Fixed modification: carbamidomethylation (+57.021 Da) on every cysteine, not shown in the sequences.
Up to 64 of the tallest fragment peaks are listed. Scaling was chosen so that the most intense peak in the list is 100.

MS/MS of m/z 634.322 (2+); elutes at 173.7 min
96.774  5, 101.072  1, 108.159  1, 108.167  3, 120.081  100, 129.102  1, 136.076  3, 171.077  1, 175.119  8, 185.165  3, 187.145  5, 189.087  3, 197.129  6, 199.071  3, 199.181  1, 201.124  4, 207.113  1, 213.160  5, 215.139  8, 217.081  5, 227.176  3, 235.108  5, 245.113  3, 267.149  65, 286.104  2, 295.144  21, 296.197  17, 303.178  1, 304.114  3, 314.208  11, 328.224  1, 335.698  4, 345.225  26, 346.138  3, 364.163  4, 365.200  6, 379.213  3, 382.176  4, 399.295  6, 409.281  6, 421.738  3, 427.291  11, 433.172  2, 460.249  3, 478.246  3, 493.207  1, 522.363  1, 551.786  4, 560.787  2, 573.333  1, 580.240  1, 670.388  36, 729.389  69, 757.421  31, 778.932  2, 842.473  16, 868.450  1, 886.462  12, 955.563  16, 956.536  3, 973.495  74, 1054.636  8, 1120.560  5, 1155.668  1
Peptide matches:
- FFSESPLDGLR - high
Modifications: none; Explained intensity: 65%; Bonds covered: 9 of 10; Order not fixed by the main ion series: G9-L10
Peak identities:
96.774  5 "n/a", 101.072  1 "n/a", 108.159  1 "n/a", 108.167  3 "n/a", 120.081  100 "imm F", 129.102  1 "n/a", 136.076  3 "n/a", 171.077  1 "n/a", 175.119  8 "y1", 185.165  3 "n/a", 187.145  5 "n/a", 189.087  3 "int(SE-CO)", 197.129  6 "n/a", 199.071  3 "int(SE-H2O)", 199.181  1 "n/a", 201.124  4 "n/a", 207.113  1 "int(FS-CO)", 213.160  5 "n/a", 215.139  8 "n/a", 217.081  5 "int(SE)", 227.176  3 "n/a", 235.108  5 "int(FS)", 245.113  3 "n/a", 267.149  65 "a2", 286.104  2 "int(SES-H2O)", 295.144  21 "b2", 296.197  17 "n/a", 303.178  1 "n/a", 304.114  3 "int(SES)", 314.208  11 "n/a", 328.224  1 "n/a", 335.698  4 "y6++", 345.225  26 "y3", 346.138  3 "n/a", 364.163  4 "b3-H2O", 365.200  6 "n/a", 379.213  3 "y7++", 382.176  4 "b3", 399.295  6 "n/a", 409.281  6 "n/a", 421.738  3 "n/a", 427.291  11 "n/a", 433.172  2 "n/a", 460.249  3 "y4", 478.246  3 "y9-H2O++", 493.207  1 "b4-H2O", 522.363  1 "n/a", 551.786  4 "y10-H2O++", 560.787  2 "y10++", 573.333  1 "y5", 580.240  1 "b5-H2O", 670.388  36 "y6", 729.389  69 "n/a", 757.421  31 "y7", 778.932  2 "n/a", 842.473  16 "n/a", 868.450  1 "y8-H2O", 886.462  12 "y8", 955.563  16 "n/a", 956.536  3 "n/a", 973.495  74 "y9", 1054.636  8 "n/a", 1120.560  5 "y10", 1155.668  1 "n/a"

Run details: Proteins were proteolysed with trypsin. For these measurements the instrument was Q Exactive and fragmentation was done by HCD.